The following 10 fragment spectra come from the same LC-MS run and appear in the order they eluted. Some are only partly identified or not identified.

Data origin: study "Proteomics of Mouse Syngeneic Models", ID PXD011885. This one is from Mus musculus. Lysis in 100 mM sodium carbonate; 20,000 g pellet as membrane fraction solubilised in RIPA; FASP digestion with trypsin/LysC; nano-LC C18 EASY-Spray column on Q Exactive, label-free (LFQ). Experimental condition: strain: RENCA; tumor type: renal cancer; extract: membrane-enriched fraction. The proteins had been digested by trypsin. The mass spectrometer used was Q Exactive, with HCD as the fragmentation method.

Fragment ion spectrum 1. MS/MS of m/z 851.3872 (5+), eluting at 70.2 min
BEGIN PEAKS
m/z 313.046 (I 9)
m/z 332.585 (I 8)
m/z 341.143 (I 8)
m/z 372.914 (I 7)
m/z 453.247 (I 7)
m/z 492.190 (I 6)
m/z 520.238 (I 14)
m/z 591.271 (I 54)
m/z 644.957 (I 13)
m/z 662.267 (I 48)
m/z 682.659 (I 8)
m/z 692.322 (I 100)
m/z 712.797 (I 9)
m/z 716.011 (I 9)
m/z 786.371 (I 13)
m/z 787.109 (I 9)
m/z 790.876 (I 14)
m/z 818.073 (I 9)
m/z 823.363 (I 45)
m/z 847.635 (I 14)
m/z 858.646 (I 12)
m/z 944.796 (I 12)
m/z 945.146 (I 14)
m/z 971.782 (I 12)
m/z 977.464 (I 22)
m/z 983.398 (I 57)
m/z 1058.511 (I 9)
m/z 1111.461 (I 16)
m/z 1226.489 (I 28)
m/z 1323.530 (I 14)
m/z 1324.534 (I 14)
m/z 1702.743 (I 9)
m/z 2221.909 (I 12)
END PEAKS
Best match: KPSELNGEASKSQEMVHLVNKEPS[+79.9663]ETPDQC[+57.0215]MTADETR
Certainty: outside chance
Also possible: KPS[+79.9663]ELNGEASKSQEMVHLVNKEPSETPDQC[+57.0215]MTADETR (outside chance); KPSELNGEASKS[+79.9663]QEMVHLVNKEPSETPDQC[+57.0215]MTADETR (outside chance); KPSELNGEAS[+79.9663]KSQEMVHLVNKEPSETPDQC[+57.0215]MTADETR (outside chance)
Same sequence; the site is what is uncertain.
Peak assignments for the leading candidate:
BEGIN PEAKS
m/z 313.046 (I 9) unassigned
m/z 332.585 (I 8) unassigned
m/z 341.143 (I 8) unassigned
m/z 372.914 (I 7) unassigned
m/z 453.247 (I 7) unassigned
m/z 492.190 (I 6) y8++
m/z 520.238 (I 14) y4
m/z 591.271 (I 54) y5
m/z 644.957 (I 13) unassigned
m/z 662.267 (I 48) y11++
m/z 682.659 (I 8) unassigned
m/z 692.322 (I 100) y6
m/z 712.797 (I 9) y12++
m/z 716.011 (I 9) unassigned
m/z 786.371 (I 13) unassigned
m/z 787.109 (I 9) unassigned
m/z 790.876 (I 14) unassigned
m/z 818.073 (I 9) unassigned
m/z 823.363 (I 45) y7
m/z 847.635 (I 14) unassigned
m/z 858.646 (I 12) unassigned
m/z 944.796 (I 12) unassigned
m/z 945.146 (I 14) unassigned
m/z 971.782 (I 12) unassigned
m/z 977.464 (I 22) b26+++
m/z 983.398 (I 57) y8
m/z 1058.511 (I 9) unassigned
m/z 1111.461 (I 16) y9
m/z 1226.489 (I 28) y10
m/z 1323.530 (I 14) y11
m/z 1324.534 (I 14) y11 13C
m/z 1702.743 (I 9) unassigned
m/z 2221.909 (I 12) unassigned
END PEAKS

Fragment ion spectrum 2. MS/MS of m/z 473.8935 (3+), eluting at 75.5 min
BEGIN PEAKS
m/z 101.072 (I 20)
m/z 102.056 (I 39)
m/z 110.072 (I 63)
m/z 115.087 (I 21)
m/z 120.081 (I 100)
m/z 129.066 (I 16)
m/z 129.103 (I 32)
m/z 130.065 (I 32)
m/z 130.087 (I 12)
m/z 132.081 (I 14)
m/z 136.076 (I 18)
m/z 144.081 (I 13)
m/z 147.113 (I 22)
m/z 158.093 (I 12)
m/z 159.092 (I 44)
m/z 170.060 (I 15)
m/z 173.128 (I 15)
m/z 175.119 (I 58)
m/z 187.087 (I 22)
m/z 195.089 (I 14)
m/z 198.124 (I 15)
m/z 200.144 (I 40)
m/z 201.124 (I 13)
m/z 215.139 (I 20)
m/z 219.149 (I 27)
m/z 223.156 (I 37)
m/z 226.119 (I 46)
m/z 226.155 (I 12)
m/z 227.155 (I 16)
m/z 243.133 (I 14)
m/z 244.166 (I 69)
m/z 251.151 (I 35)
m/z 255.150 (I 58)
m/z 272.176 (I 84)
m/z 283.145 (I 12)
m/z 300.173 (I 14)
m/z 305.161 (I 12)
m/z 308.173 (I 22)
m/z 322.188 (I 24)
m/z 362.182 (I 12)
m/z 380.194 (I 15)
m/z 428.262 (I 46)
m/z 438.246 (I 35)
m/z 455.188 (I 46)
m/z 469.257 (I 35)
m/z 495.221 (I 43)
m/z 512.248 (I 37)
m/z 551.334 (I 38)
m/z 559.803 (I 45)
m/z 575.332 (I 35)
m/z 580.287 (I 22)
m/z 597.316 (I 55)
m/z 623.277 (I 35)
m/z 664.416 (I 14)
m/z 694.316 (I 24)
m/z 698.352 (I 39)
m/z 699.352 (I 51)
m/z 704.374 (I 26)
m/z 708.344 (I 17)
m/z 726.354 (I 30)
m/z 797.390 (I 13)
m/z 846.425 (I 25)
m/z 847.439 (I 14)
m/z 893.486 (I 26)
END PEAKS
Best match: HIEDQAEQFFR
Certainty: secure
Theoretical neutral mass: 1418.6579 Da
Mass error: +0.6 ppm
Bond coverage: 9 of 10
Protein match: GPI-anchor transamidase (Pigk, Q9CXY9)
Peak assignments:
BEGIN PEAKS
m/z 101.072 (I 20) imm Q
m/z 102.056 (I 39) imm E
m/z 110.072 (I 63) imm H
m/z 115.087 (I 21) unassigned
m/z 120.081 (I 100) imm F
m/z 129.066 (I 16) unassigned
m/z 129.103 (I 32) unassigned
m/z 130.065 (I 32) unassigned
m/z 130.087 (I 12) unassigned
m/z 132.081 (I 14) unassigned
m/z 136.076 (I 18) unassigned
m/z 144.081 (I 13) unassigned
m/z 147.113 (I 22) unassigned
m/z 158.093 (I 12) y1-NH3
m/z 159.092 (I 44) unassigned
m/z 170.060 (I 15) unassigned
m/z 173.128 (I 15) unassigned
m/z 175.119 (I 58) y1
m/z 187.087 (I 22) unassigned
m/z 195.089 (I 14) unassigned
m/z 198.124 (I 15) unassigned
m/z 200.144 (I 40) unassigned
m/z 201.124 (I 13) unassigned
m/z 215.139 (I 20) unassigned
m/z 219.149 (I 27) unassigned
m/z 223.156 (I 37) a2
m/z 226.119 (I 46) unassigned
m/z 226.155 (I 12) unassigned
m/z 227.155 (I 16) unassigned
m/z 243.133 (I 14) unassigned
m/z 244.166 (I 69) unassigned
m/z 251.151 (I 35) b2
m/z 255.150 (I 58) unassigned
m/z 272.176 (I 84) unassigned
m/z 283.145 (I 12) unassigned
m/z 300.173 (I 14) unassigned
m/z 305.161 (I 12) y2-NH3
m/z 308.173 (I 22) unassigned
m/z 322.188 (I 24) y2
m/z 362.182 (I 12) b3-H2O
m/z 380.194 (I 15) b3
m/z 428.262 (I 46) unassigned
m/z 438.246 (I 35) unassigned
m/z 455.188 (I 46) unassigned
m/z 469.257 (I 35) y3
m/z 495.221 (I 43) b4
m/z 512.248 (I 37) unassigned
m/z 551.334 (I 38) unassigned
m/z 559.803 (I 45) unassigned
m/z 575.332 (I 35) unassigned
m/z 580.287 (I 22) y4-NH3
m/z 597.316 (I 55) y4
m/z 623.277 (I 35) b5
m/z 664.416 (I 14) unassigned
m/z 694.316 (I 24) b6
m/z 698.352 (I 39) unassigned
m/z 699.352 (I 51) unassigned
m/z 704.374 (I 26) unassigned
m/z 708.344 (I 17) y5-H2O
m/z 726.354 (I 30) y5
m/z 797.390 (I 13) y6
m/z 846.425 (I 25) unassigned
m/z 847.439 (I 14) unassigned
m/z 893.486 (I 26) unassigned
END PEAKS

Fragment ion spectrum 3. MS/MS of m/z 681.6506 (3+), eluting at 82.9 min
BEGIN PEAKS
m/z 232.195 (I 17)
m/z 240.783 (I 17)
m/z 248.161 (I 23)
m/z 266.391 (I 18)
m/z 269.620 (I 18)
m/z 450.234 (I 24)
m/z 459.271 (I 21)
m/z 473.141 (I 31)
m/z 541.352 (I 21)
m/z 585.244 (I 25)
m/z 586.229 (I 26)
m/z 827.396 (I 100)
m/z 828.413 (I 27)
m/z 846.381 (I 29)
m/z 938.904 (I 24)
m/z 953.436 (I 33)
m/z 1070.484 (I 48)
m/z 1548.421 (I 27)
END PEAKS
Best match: QSC[+57.0215]GGLQLQNEDVYMATK at M+1
Certainty: uncertain
Peak assignments:
BEGIN PEAKS
m/z 232.195 (I 17) unassigned
m/z 240.783 (I 17) unassigned
m/z 248.161 (I 23) y2
m/z 266.391 (I 18) unassigned
m/z 269.620 (I 18) unassigned
m/z 450.234 (I 24) y4
m/z 459.271 (I 21) unassigned
m/z 473.141 (I 31) b5-NH3
m/z 541.352 (I 21) unassigned
m/z 585.244 (I 25) b6-H2O
m/z 586.229 (I 26) b6-NH3
m/z 827.396 (I 100) y7
m/z 828.413 (I 27) unassigned
m/z 846.381 (I 29) unassigned
m/z 938.904 (I 24) unassigned
m/z 953.436 (I 33) unassigned
m/z 1070.484 (I 48) y9
m/z 1548.421 (I 27) unassigned
END PEAKS

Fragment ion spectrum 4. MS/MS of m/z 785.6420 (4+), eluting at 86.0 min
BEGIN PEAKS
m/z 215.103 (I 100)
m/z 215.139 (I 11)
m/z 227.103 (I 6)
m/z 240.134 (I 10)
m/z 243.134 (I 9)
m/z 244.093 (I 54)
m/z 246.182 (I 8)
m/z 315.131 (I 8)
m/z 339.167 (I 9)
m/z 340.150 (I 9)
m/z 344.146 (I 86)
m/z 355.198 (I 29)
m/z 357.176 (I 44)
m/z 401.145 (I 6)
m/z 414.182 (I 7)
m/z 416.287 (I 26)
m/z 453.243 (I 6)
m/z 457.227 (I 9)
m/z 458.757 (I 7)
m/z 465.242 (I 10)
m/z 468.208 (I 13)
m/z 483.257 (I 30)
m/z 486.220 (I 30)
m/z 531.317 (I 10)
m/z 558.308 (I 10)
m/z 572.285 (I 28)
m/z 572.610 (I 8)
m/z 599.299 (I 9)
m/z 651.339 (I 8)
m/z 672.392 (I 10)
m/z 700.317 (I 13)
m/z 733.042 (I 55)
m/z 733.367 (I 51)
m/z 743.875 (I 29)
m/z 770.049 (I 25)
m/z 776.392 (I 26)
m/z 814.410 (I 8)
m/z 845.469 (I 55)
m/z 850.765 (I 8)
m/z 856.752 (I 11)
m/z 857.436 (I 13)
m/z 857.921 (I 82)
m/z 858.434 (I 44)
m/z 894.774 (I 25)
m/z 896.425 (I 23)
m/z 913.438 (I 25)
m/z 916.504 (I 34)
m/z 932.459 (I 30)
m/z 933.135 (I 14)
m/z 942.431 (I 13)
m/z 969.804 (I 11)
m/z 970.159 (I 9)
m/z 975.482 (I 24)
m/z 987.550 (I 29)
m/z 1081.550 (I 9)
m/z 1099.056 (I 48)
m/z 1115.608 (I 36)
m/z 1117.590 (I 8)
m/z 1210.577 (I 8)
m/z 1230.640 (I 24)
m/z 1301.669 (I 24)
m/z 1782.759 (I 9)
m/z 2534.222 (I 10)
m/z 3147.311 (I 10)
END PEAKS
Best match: DVELNELEPEKQPMNAADGAAAGEKN[+0.9840]GLVK at M+1
Certainty: probable
Theoretical neutral mass: 3137.5187 Da
Bond coverage: 17 of 29
Protein match: Amino acid transporter heavy chain SLC3A2 (Slc3a2, P10852)
Peak assignments:
BEGIN PEAKS
m/z 215.103 (I 100) b2
m/z 215.139 (I 11) int(EL-CO)
m/z 227.103 (I 6) int(EP)
m/z 240.134 (I 10) unassigned
m/z 243.134 (I 9) int(EL)
m/z 244.093 (I 54) int(NE)
m/z 246.182 (I 8) y2
m/z 315.131 (I 8) int(AADG)
m/z 339.167 (I 9) int(ELN-H2O)
m/z 340.150 (I 9) unassigned
m/z 344.146 (I 86) b3
m/z 355.198 (I 29) int(PEK)
m/z 357.176 (I 44) int(ELN)
m/z 401.145 (I 6) unassigned
m/z 414.182 (I 7) int(PMNA)
m/z 416.287 (I 26) y4
m/z 453.243 (I 6) unassigned
m/z 457.227 (I 9) b4
m/z 458.757 (I 7) y9++
m/z 465.242 (I 10) unassigned
m/z 468.208 (I 13) unassigned
m/z 483.257 (I 30) int(PEKQ)
m/z 486.220 (I 30) int(ELNE)
m/z 531.317 (I 10) y5
m/z 558.308 (I 10) y12++
m/z 572.285 (I 28) y18+++
m/z 572.610 (I 8) unassigned
m/z 599.299 (I 9) unassigned
m/z 651.339 (I 8) y14++
m/z 672.392 (I 10) unassigned
m/z 700.317 (I 13) b6
m/z 733.042 (I 55) y22+++
m/z 733.367 (I 51) unassigned
m/z 743.875 (I 29) y16++
m/z 770.049 (I 25) unassigned
m/z 776.392 (I 26) unassigned
m/z 814.410 (I 8) unassigned
m/z 845.469 (I 55) y8
m/z 850.765 (I 8) unassigned
m/z 856.752 (I 11) y25+++
m/z 857.436 (I 13) unassigned
m/z 857.921 (I 82) y18++
m/z 858.434 (I 44) unassigned
m/z 894.774 (I 25) y26+++
m/z 896.425 (I 23) unassigned
m/z 913.438 (I 25) y19-NH3++
m/z 916.504 (I 34) y9
m/z 932.459 (I 30) y27+++
m/z 933.135 (I 14) unassigned
m/z 942.431 (I 13) b8
m/z 969.804 (I 11) unassigned
m/z 970.159 (I 9) unassigned
m/z 975.482 (I 24) y28+++
m/z 987.550 (I 29) y10
m/z 1081.550 (I 9) unassigned
m/z 1099.056 (I 48) y22++
m/z 1115.608 (I 36) y12
m/z 1117.590 (I 8) unassigned
m/z 1210.577 (I 8) unassigned
m/z 1230.640 (I 24) y13
m/z 1301.669 (I 24) y14
m/z 1782.759 (I 9) unassigned
m/z 2534.222 (I 10) unassigned
m/z 3147.311 (I 10) unassigned
END PEAKS

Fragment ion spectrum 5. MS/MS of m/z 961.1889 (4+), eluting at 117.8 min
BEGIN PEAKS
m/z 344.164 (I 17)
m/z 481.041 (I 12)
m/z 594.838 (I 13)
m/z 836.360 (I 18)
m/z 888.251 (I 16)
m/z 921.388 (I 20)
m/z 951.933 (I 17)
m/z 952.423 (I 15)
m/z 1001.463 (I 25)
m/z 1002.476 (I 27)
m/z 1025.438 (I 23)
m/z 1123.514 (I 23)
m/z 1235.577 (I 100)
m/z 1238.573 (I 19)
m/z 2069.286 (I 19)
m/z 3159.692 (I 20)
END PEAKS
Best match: AFITHSGSHGIYEGIC[+57.0215]N[+0.9840]GVPM[+15.9949]VMMPLFGDQMDNAK
Certainty: outside chance
Also possible: AFITHSGSHGIYEGIC[+57.0215]N[+0.9840]GVPMVM[+15.9949]MPLFGDQMDNAK (outside chance)
Same sequence; the site is what is uncertain.
Peak assignments for the leading candidate:
BEGIN PEAKS
m/z 344.164 (I 17) int(VPM[+15.9949])
m/z 481.041 (I 12) unassigned
m/z 594.838 (I 13) unassigned
m/z 836.360 (I 18) unassigned
m/z 888.251 (I 16) unassigned
m/z 921.388 (I 20) unassigned
m/z 951.933 (I 17) b18++
m/z 952.423 (I 15) unassigned
m/z 1001.463 (I 25) b19++
m/z 1002.476 (I 27) unassigned
m/z 1025.438 (I 23) y9
m/z 1123.514 (I 23) b21++
m/z 1235.577 (I 100) y11
m/z 1238.573 (I 19) b23++
m/z 2069.286 (I 19) unassigned
m/z 3159.692 (I 20) unassigned
END PEAKS

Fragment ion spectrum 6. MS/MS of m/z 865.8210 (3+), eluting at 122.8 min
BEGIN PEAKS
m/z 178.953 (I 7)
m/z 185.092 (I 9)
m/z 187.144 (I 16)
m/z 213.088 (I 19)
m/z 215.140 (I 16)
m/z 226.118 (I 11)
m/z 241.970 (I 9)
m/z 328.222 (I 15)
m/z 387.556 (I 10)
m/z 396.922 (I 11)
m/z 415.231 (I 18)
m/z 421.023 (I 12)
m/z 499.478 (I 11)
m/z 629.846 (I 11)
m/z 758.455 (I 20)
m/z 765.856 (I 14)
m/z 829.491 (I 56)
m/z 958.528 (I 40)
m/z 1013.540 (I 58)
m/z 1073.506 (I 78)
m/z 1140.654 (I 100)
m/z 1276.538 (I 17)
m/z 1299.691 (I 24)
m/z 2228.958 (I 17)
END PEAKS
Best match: TLLLGYNHLTQLSPDVAALQALSR at M+1
Certainty: uncertain
Peak assignments:
BEGIN PEAKS
m/z 178.953 (I 7) unassigned
m/z 185.092 (I 9) int(SP)
m/z 187.144 (I 16) a2
m/z 213.088 (I 19) int(PD)
m/z 215.140 (I 16) b2
m/z 226.118 (I 11) unassigned
m/z 241.970 (I 9) unassigned
m/z 328.222 (I 15) b3
m/z 387.556 (I 10) unassigned
m/z 396.922 (I 11) unassigned
m/z 415.231 (I 18) unassigned
m/z 421.023 (I 12) unassigned
m/z 499.478 (I 11) unassigned
m/z 629.846 (I 11) unassigned
m/z 758.455 (I 20) y7
m/z 765.856 (I 14) unassigned
m/z 829.491 (I 56) y8
m/z 958.528 (I 40) y18-H2O++
m/z 1013.540 (I 58) unassigned
m/z 1073.506 (I 78) unassigned
m/z 1140.654 (I 100) unassigned
m/z 1276.538 (I 17) unassigned
m/z 1299.691 (I 24) unassigned
m/z 2228.958 (I 17) unassigned
END PEAKS

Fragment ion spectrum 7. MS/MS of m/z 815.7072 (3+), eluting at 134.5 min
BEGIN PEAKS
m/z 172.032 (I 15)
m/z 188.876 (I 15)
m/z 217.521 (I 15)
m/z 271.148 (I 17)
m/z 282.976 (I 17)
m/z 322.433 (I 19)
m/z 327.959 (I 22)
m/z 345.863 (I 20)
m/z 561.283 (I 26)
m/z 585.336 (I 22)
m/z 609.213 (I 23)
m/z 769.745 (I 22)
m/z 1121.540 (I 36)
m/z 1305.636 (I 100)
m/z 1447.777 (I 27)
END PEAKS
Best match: C[+57.0215]GFLLWC[+57.0215]MAPSPANGAEMLYR at M+1
Certainty: uncertain
Peak assignments:
BEGIN PEAKS
m/z 172.032 (I 15) unassigned
m/z 188.876 (I 15) unassigned
m/z 217.521 (I 15) unassigned
m/z 271.148 (I 17) unassigned
m/z 282.976 (I 17) unassigned
m/z 322.433 (I 19) unassigned
m/z 327.959 (I 22) unassigned
m/z 345.863 (I 20) unassigned
m/z 561.283 (I 26) y10++
m/z 585.336 (I 22) unassigned
m/z 609.213 (I 23) unassigned
m/z 769.745 (I 22) unassigned
m/z 1121.540 (I 36) y10
m/z 1305.636 (I 100) y12
m/z 1447.777 (I 27) unassigned
END PEAKS

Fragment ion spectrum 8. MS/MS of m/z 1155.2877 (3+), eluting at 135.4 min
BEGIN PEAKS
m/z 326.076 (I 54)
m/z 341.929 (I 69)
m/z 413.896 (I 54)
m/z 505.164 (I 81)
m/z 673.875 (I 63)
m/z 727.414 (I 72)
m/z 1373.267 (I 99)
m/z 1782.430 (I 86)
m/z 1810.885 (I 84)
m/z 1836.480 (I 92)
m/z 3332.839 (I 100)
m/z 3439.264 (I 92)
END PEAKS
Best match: C[+57.0215]TNEVNASILQSQQEIIENLKPLLPAGIQNK at M+1
Certainty: uncertain
Peak assignments:
BEGIN PEAKS
m/z 326.076 (I 54) unassigned
m/z 341.929 (I 69) unassigned
m/z 413.896 (I 54) unassigned
m/z 505.164 (I 81) b4
m/z 673.875 (I 63) unassigned
m/z 727.414 (I 72) y7
m/z 1373.267 (I 99) y25++
m/z 1782.430 (I 86) unassigned
m/z 1810.885 (I 84) unassigned
m/z 1836.480 (I 92) unassigned
m/z 3332.839 (I 100) unassigned
m/z 3439.264 (I 92) unassigned
END PEAKS

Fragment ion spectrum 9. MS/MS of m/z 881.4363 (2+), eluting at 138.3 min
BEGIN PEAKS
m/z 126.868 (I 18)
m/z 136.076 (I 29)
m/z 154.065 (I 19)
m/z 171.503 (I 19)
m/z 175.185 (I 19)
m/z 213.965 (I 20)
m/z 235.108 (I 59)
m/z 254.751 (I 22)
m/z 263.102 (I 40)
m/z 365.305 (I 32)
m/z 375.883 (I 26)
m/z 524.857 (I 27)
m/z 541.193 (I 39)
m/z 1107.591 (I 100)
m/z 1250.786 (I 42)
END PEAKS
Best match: DFYDIYEVAALQWK at M+1
Certainty: uncertain
Peak assignments:
BEGIN PEAKS
m/z 126.868 (I 18) unassigned
m/z 136.076 (I 29) imm Y
m/z 154.065 (I 19) unassigned
m/z 171.503 (I 19) unassigned
m/z 175.185 (I 19) unassigned
m/z 213.965 (I 20) unassigned
m/z 235.108 (I 59) a2
m/z 254.751 (I 22) unassigned
m/z 263.102 (I 40) b2
m/z 365.305 (I 32) unassigned
m/z 375.883 (I 26) unassigned
m/z 524.857 (I 27) unassigned
m/z 541.193 (I 39) b4
m/z 1107.591 (I 100) y9
m/z 1250.786 (I 42) unassigned
END PEAKS

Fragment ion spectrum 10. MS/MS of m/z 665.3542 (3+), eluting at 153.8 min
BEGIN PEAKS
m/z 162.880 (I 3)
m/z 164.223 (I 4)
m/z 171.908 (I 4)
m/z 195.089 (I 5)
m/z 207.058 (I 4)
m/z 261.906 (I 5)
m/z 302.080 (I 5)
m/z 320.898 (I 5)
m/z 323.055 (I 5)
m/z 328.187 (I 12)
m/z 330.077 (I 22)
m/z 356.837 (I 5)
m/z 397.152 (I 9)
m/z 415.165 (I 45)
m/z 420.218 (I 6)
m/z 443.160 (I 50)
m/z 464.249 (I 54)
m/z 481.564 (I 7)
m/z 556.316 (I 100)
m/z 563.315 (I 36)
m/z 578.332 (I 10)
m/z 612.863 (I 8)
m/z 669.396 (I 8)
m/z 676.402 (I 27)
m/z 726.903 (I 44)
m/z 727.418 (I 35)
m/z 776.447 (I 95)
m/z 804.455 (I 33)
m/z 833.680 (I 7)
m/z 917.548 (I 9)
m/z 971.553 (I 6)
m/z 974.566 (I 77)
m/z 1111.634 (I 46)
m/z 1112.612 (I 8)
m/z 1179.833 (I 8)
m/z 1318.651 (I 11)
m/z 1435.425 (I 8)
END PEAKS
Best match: C[+39.9949]DAIVDLIHGIQIVSTTR
Certainty: favoured
Peak assignments:
BEGIN PEAKS
m/z 162.880 (I 3) unassigned
m/z 164.223 (I 4) unassigned
m/z 171.908 (I 4) unassigned
m/z 195.089 (I 5) int(HG)
m/z 207.058 (I 4) unassigned
m/z 261.906 (I 5) unassigned
m/z 302.080 (I 5) a3
m/z 320.898 (I 5) unassigned
m/z 323.055 (I 5) unassigned
m/z 328.187 (I 12) int(IVD)
m/z 330.077 (I 22) b3
m/z 356.837 (I 5) unassigned
m/z 397.152 (I 9) unassigned
m/z 415.165 (I 45) a4
m/z 420.218 (I 6) unassigned
m/z 443.160 (I 50) b4
m/z 464.249 (I 54) y4
m/z 481.564 (I 7) unassigned
m/z 556.316 (I 100) y10++
m/z 563.315 (I 36) y5
m/z 578.332 (I 10) unassigned
m/z 612.863 (I 8) y11++
m/z 669.396 (I 8) y12++
m/z 676.402 (I 27) y6
m/z 726.903 (I 44) y13++
m/z 727.418 (I 35) unassigned
m/z 776.447 (I 95) y14++
m/z 804.455 (I 33) y7
m/z 833.680 (I 7) unassigned
m/z 917.548 (I 9) y8
m/z 971.553 (I 6) unassigned
m/z 974.566 (I 77) y9
m/z 1111.634 (I 46) y10
m/z 1112.612 (I 8) unassigned
m/z 1179.833 (I 8) unassigned
m/z 1318.651 (I 11) b12
m/z 1435.425 (I 8) unassigned
END PEAKS